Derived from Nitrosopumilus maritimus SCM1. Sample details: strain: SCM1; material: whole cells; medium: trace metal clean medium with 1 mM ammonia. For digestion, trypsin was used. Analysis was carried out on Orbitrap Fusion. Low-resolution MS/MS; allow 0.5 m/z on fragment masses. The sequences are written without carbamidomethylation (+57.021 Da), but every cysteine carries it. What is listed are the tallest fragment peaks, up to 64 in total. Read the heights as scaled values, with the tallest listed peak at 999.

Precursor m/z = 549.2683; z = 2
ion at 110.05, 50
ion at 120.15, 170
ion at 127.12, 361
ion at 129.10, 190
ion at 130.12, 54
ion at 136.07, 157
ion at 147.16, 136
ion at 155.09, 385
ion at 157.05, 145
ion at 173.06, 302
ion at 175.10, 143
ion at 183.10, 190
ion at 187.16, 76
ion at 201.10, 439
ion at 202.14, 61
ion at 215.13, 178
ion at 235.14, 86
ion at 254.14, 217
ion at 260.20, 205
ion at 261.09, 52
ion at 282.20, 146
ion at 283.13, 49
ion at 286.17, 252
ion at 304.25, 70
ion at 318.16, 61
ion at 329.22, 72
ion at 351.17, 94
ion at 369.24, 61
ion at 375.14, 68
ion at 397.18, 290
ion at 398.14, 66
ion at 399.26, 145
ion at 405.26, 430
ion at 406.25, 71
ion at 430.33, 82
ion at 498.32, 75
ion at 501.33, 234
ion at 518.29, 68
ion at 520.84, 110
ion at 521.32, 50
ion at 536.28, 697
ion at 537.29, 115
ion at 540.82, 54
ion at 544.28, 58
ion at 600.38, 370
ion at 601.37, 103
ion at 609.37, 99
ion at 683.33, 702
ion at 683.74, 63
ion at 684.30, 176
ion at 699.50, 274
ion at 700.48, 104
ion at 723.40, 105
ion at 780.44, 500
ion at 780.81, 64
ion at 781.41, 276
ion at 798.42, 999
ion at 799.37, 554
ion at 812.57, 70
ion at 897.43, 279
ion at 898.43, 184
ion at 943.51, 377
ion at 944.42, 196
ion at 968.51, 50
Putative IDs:
#1 GPYGNSFDLK - very strong
Calculated mass: 1096.5189 Da
Mass error: +2.8 ppm
Intensity explained: 24%
Backbone bonds with an ion: 6 of 9
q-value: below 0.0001
Taxon: Nitrosopumilus maritimus
What each peak is: 780.44 -> y7, 155.09 -> b2, 943.51 -> y8, 127.12 -> a2, 260.20 -> y2, 944.42 -> y8 13C, 129.10 -> y1-18, 120.15 -> imm. F, 136.07 -> imm. Y, 147.16 -> y1, 520.84 -> y9(2+), 723.40 -> y6 or b7, 609.37 -> y5, 318.16 -> b3